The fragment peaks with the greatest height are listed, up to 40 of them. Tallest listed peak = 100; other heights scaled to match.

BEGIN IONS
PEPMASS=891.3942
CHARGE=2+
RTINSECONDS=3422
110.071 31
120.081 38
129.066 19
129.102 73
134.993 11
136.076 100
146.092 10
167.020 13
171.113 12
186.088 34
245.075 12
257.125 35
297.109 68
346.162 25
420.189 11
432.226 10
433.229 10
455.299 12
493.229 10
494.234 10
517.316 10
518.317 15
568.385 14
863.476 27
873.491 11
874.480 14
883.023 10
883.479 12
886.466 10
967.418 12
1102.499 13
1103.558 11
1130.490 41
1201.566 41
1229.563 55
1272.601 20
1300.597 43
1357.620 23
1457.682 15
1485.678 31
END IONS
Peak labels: 120.081 immonium F, 129.066 int(AG), 136.076 immonium Y, 171.113 int(VA), 186.088 int(GQ), 245.075 b2, 257.125 int(AGQ), 297.109 y2, 420.189 int(AGQY), 1102.499 a9, 1130.490 b9, 1201.566 a10, 1229.563 b10, 1272.601 a11, 1300.597 b11, 1357.620 b12, 1457.682 a13, 1485.678 b13
Peptide call: EDFFARNSYVAGQYD
Certainty: near certain, 99%
PTMs: none; Chemical formula: C80H108N20O27; Calculated monoisotopic mass: 1780.7693 Da; Explained intensity: 63%

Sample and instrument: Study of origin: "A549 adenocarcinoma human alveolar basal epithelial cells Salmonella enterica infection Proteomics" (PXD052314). Species in the dataset: Escherichia coli and Homo sapiens. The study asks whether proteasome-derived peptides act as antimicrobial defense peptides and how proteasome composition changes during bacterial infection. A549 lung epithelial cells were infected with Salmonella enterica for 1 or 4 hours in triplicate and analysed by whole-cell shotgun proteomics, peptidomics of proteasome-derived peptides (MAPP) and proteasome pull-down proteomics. Experimental condition: strain: A549; material: cells. Keep in mind that nobody digested this sample with a protease before measuring it. The measurements used Orbitrap Exploris 480 as the mass spectrometer and HCD for fragmentation.